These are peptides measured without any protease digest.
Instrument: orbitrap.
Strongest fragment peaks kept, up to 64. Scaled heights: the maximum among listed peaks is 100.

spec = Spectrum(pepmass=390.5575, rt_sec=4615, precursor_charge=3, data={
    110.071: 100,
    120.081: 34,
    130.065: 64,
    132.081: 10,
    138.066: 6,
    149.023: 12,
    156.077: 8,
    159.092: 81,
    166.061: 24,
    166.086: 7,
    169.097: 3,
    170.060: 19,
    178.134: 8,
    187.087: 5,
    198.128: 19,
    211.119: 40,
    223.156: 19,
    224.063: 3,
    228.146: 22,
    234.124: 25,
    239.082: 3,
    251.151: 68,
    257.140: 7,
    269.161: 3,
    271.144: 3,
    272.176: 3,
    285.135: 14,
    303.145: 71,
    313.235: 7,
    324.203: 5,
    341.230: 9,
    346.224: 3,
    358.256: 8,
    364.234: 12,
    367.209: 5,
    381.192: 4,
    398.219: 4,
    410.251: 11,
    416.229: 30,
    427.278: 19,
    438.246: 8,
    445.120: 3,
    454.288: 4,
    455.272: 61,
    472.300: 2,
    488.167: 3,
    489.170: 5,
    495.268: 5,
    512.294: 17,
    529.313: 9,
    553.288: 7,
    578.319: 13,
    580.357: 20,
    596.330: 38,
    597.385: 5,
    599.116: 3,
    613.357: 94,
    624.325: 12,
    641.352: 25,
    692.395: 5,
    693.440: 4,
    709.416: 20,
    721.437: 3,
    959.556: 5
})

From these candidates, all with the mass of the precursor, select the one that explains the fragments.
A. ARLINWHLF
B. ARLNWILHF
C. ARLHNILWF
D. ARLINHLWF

B: ARLNWILHF.

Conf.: firm
Annotation:
  110.071 imm H
  613.357 a5
  159.092 imm W
  303.145 y2
  251.151 internal LH
  455.272 b4
  211.119 b2-NH3
  120.081 imm F
  416.229 y3
  641.352 b5
  228.146 b2
  427.278 a4
  223.156 internal LH-CO
  285.135 y2-H2O
  624.325 b5-NH3
  364.234 internal ILH
  341.230 b3
  529.313 y4
  438.246 b4-NH3
  166.086 y1
  313.235 a3
  324.203 b3-NH3
  398.219 y3-H2O